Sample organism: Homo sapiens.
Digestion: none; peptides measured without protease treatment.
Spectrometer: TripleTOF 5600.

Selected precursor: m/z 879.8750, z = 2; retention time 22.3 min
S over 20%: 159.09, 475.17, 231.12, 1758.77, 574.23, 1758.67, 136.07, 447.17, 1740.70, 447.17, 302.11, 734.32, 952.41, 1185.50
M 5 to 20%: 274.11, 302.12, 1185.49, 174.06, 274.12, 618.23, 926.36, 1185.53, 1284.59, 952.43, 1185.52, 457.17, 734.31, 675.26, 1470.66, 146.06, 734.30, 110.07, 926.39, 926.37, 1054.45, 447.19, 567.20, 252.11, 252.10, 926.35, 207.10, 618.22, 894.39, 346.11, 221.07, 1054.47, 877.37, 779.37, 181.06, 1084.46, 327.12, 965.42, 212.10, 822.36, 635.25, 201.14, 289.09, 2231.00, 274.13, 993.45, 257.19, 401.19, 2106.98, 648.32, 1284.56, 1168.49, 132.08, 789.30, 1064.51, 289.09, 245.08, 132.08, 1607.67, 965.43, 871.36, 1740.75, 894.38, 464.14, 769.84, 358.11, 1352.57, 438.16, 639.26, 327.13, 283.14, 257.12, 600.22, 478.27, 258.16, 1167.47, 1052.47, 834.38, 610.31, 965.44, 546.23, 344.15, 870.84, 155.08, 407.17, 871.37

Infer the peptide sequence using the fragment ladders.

The precursor is at m/z 879.8750, its charge is 2+, and its neutral mass is 1757.735 Da.

The y ladder begins at 19.018 (water plus a proton) and is read from the C-terminus:
y2 221.07: +202.05 = possibly D + S
y 618.23: +397.16 = a gap, not read here
y 675.26: +57.03 = G
y 789.30: +114.04 = N
y 926.36: +137.06 = H
y 1054.45: +128.09 = K
y 1185.50: +131.05 = M
y 1284.56: +99.06 = V
y 1470.66: +186.10 = W
From the final y ion to the whole peptide (MH+): 288.08 = a gap, not read here

b-ion series, N-terminus onward, starting at 1.007 (a proton):
b1 174.06: +173.05 = M with the terminal +42.01
b2 289.09: +115.03 = D
b3 475.17: +186.08 = W
b4 574.23: +99.06 = V
b 1084.46: +510.23 = a gap, not read here
b 1352.57: +268.11 = possibly H + M

The complement of y 618.23 lies 211.05 from b 1352.57: a gap, not read here
The complement of y 221.07 lies 186.11 from b 1352.57: possibly S + V

These singly charged ions give only part of the sequence: [Acetyl]-MDWVMKHNG[gap 211.05][gap 186.11][gap 202.05].

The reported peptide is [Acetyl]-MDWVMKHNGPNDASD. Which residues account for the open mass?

The gap of 211.05 is PN, calculated 211.096.
The gap of 186.11 is DA, calculated 186.064.
The gap of 202.05 is SD, calculated 202.059.
Calculated mass 1757.714 Da; observed 1757.735 Da.

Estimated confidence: 99%
Fragment assignments: 110.07 imm(H) | 146.06 a1 | 159.09 imm(W) | 174.06 b1 | 221.07 y2 | 289.09 b2 | 327.13 internal-PND | 401.19 internal-DWV | 447.17 a3 | 475.17 b3 | 546.23 a4 | 574.23 b4 | 600.22 y6-H2O | 618.23 y6 | 675.26 y7 | 734.31 b12(2+) | 769.84 b13(2+) | 789.30 y8 | 870.84 p-H2O(2+) | 871.36 p-NH3(2+) | 926.36 y9 | 952.41 b7-H2O | 1054.45 y10 | 1084.46 b8 | 1167.47 y11-H2O | 1185.50 y11 | 1284.56 y12 | 1352.57 b11 | 1470.66 y13 | 1607.67 b14-H2O